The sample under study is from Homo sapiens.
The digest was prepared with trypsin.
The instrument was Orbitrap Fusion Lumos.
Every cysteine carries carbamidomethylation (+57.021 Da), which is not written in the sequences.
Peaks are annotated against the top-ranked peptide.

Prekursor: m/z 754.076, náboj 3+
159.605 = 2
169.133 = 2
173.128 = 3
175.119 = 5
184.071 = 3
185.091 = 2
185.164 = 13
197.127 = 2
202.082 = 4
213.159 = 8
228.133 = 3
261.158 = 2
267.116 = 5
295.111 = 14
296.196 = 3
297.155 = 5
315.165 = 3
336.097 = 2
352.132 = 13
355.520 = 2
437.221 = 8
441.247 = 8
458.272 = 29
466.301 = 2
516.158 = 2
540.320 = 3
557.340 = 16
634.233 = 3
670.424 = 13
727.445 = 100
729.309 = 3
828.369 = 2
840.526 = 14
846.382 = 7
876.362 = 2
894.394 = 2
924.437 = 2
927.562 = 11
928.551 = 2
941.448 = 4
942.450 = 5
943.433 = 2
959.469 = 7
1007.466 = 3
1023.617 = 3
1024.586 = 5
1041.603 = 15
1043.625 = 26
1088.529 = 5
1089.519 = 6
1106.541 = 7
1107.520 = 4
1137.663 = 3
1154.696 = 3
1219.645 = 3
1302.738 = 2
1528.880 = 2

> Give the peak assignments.
y1 175.12, y4 458.27, y5 557.34, y6 670.42, y7 727.45, y8 840.53, y9 927.56, y10 1041.60, y11 1154.70, b2 213.16, b8 846.38, b9 959.47, b10 1106.54, y4-NH3 441.25, y10-NH3 1024.59, y11-NH3 1137.66, b3-H2O 296.20, b8-H2O 828.37, b9-H2O 941.45, b10-H2O 1088.53, a2 185.16, int VP-CO 169.13, int NS-H2O 184.07, int PS 185.09, int VP 197.13, int NS 202.08, int IN 228.13, int LF 261.16, int INS-H2O 297.16, int INS 315.17

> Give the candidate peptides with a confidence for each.
VLTTDNSDLFINSIGIVPSVR
Conf.: very high, 99%

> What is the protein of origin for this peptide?
Prenylcysteine oxidase 1 (PCYOX1, Q9UHG3), residues 370 to 390.

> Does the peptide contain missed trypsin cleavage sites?
Missed cleavages: none.

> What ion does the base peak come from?
The signal at m/z 727.445 corresponds to y7, namely the last 7 residues (GIVPSVR), charge 1+.

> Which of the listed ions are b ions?
b2, b8, b9 and b10.